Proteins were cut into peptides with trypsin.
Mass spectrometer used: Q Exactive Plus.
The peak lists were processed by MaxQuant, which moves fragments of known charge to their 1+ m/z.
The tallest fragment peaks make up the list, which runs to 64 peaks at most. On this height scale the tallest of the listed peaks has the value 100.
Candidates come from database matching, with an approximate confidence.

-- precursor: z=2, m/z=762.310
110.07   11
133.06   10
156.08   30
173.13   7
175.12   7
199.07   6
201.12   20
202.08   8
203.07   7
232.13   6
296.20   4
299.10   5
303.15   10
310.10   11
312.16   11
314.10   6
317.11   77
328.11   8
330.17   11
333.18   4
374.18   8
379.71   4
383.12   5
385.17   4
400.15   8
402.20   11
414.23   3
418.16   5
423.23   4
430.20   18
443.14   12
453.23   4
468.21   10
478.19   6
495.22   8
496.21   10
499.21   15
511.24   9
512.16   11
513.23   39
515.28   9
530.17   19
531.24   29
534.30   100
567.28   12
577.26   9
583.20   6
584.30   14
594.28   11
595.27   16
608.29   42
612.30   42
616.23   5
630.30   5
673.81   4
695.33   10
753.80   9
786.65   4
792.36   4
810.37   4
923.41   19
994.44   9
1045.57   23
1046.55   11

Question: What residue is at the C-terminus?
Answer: The residue is histidine (H).

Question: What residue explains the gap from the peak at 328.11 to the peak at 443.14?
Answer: Observed difference: 115.03. Matching residue: aspartate (D). Residue mass: 115.03.

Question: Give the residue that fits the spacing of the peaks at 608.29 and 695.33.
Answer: The observed gap, 87.04, agrees with the residue mass of serine (S), 87.03.

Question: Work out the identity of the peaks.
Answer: y5 at 608.29; y1 at 156.08; b5 at 530.17; y8 at 923.41; b4 at 443.14; b3-18 at 310.10; b5-18 at 512.16; immonium H at 110.07; y6 at 695.33; y2 at 303.15; y4 at 511.24; y9 at 994.44; p-17^2+ at 753.80; y3 at 374.18; b3 at 328.11; b6-18 at 583.20; b2 at 199.07; PHAF internal at 453.23

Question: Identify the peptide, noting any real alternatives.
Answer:
* [Gln->pyro-Glu]-QSEDSANNSPHAFH (confidence 99%)

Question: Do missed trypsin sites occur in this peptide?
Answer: It has none.

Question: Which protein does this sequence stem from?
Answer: Mlc titration factor A (mtfA, A0A7H8UGH6), residues 252 to 265.

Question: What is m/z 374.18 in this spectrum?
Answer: For m/z 374.18, the assignment is y3: the last 3 residues (AFH), charge 1+.